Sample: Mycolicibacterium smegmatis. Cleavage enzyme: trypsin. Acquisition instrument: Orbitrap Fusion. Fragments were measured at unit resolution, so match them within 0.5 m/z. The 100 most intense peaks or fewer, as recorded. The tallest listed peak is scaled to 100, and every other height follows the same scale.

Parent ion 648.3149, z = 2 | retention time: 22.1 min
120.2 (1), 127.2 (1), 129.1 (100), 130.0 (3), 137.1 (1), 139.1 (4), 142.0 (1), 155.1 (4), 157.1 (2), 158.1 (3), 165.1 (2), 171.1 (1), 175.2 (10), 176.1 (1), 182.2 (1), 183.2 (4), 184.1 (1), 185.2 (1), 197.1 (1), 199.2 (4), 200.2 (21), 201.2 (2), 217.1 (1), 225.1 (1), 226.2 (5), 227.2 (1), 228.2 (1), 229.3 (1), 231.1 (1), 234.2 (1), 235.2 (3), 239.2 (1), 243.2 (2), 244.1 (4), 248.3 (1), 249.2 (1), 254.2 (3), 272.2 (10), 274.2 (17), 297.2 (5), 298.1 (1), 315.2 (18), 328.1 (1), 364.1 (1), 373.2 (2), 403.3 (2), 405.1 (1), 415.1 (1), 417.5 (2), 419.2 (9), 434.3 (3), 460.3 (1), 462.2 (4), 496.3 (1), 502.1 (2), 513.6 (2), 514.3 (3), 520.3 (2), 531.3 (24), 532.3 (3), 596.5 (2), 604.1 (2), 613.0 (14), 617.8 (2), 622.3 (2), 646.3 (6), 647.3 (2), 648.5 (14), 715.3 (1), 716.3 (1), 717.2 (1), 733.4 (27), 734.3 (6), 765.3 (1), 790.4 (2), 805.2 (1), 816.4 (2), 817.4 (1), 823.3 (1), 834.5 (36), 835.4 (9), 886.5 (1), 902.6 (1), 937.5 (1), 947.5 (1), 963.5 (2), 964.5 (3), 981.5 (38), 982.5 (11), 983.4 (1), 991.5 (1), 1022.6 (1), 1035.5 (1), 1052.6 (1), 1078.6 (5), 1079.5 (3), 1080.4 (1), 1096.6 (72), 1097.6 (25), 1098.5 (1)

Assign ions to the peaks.
175.2 -> y1; 274.2 -> y2; 403.3 -> y3; 531.3 -> y4; 733.4 -> y6; 834.5 -> y7; 981.5 -> y8; 1096.6 -> y9; 613.0 -> y10^2+; 200.2 -> b2; 315.2 -> b3; 462.2 -> b4; 158.1 -> y1-17; 514.3 -> y4-17; 963.5 -> y8-18; 964.5 -> y8-17; 1078.6 -> y9-18; 183.2 -> b2-17; 297.2 -> b3-18; 434.3 -> a4; 532.3 -> y4 13C; 734.3 -> y6 13C; 835.4 -> y7 13C; 982.5 -> y8 13C; 1097.6 -> y9 13C

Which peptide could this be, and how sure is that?
AKDFTSDQEVR, 99%

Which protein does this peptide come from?
Thiamine pyrophosphate enzyme-like TPP-binding protein (MSMEI_4527, I7GCM1), residues 31 to 41 (other genes whose proteins hold it: 1).

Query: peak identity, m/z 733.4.
The peak at m/z 733.4 belongs to y6, i.e. the last 6 residues (SDQEVR), charge 1+.

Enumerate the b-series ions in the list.
b2, b3 and b4.

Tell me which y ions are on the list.
y1, y2, y3, y4, y6, y7, y8, y9 and y10.